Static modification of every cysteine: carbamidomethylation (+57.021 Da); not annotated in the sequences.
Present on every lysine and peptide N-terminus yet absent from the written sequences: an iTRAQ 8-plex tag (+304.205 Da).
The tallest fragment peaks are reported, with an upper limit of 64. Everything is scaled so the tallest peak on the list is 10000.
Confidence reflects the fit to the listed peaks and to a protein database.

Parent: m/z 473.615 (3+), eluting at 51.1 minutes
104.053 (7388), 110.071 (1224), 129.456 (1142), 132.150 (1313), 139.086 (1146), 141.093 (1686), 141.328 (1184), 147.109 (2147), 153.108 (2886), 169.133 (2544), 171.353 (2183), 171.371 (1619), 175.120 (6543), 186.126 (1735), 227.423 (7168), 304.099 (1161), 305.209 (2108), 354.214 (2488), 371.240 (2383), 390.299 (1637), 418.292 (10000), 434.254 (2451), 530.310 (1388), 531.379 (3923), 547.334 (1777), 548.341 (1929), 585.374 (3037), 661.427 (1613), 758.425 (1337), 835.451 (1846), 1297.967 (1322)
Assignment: LLMGDLTPVR
Confidence: 98%
Formula: C56[13C]7H111N16[15N]O17S
Calculated monoisotopic mass: 1417.8270 Da
Backbone bonds with an ion: 5 of 9
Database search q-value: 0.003
Observed mass: 1417.823 Da
Order not fixed by the main ion series: M3-D5, L6-T7, P8-V9
Ions assigned:
* 104.053 = imm. M
* 175.120 = y1
* 186.126 = y3++
* 304.099 = MGD internal
* 354.214 = y3-NH3
* 371.240 = y3
* 390.299 = a1
* 418.292 = b1
* 531.379 = b2
* 585.374 = y5

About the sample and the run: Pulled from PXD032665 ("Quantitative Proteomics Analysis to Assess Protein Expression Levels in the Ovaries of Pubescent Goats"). Sample source (organism): Capra hircus. Sample conditions: strain: Anhui white goat; material: ovary; itraq mix: prepubertal and pubertal ovaries. Digestion of the proteins employed trypsin. The instrument in this experiment was Q Exactive HF.